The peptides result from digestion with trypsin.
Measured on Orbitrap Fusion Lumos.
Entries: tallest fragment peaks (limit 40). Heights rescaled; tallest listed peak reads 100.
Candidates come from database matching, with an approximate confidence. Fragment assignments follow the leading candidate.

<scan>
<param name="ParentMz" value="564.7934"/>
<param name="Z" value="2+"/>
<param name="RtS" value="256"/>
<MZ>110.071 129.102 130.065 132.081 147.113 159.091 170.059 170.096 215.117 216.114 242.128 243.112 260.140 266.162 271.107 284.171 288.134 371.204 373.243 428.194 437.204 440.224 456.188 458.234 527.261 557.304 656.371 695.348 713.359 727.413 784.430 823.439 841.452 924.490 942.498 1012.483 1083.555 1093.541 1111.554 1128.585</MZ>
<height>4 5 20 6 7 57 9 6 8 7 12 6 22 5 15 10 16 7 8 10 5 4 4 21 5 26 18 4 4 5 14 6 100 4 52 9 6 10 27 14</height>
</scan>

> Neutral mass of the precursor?
In daltons, 1127.572, from (m/z − 1.00728) × 2.

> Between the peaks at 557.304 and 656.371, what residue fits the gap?
The two peaks differ by 99.067; this matches valine (V), residue mass 99.068.

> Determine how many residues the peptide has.
11 residues.

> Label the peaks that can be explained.
m/z 147.113: y1 +K
m/z 284.171: y2 +H
m/z 371.204: y3 +S
m/z 458.234: y4 +S
m/z 557.304: y5 +V
m/z 656.371: y6 +V
m/z 727.413: y7 +A
m/z 784.430: y8 +G
m/z 841.452: y9 +G
m/z 942.498: y10 +T
m/z 288.134: b2 +WT
m/z 129.102: y1-18
m/z 266.162: y2-18
m/z 440.224: y4-18
m/z 823.439: y9-18
m/z 924.490: y10-18
m/z 260.140: a2
m/z 1128.585: parent
m/z 110.071: imm H
m/z 159.091: imm W

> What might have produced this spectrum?
WTGGAVVSSHK
P(correct): 99%

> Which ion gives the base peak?
The signal at m/z 841.452 corresponds to y9, namely the last 9 residues (GGAVVSSHK), charge 1+.

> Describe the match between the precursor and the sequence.
Theory gives m/z 564.7935; the error is then -0.1 ppm.

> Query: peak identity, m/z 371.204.
The peak at m/z 371.204 is the ion y3, which here means the last 3 residues (SHK), charge 1+.